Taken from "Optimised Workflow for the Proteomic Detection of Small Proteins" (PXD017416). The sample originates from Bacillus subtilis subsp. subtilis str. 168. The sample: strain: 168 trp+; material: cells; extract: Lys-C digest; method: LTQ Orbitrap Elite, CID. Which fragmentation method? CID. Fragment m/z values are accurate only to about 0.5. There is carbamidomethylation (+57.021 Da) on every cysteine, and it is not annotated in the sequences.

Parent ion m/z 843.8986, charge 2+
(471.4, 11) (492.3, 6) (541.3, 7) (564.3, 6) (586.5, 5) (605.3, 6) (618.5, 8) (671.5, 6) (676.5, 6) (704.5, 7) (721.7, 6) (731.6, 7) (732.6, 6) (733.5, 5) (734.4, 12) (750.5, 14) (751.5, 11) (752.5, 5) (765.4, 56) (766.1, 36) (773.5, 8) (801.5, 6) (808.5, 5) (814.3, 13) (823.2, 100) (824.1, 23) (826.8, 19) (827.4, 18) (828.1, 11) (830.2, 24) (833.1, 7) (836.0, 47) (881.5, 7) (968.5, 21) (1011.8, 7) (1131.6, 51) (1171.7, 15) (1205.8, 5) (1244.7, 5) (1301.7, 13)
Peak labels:
- 564.3: y4+
- 750.5: y6+
- 765.4: y13++
- 676.5: y5-NH3+
Possible sequences:
- [Carbamyl]-DSTGICFIGERNFK (confidence 0.40)
Measured neutral mass: 1685.783 Da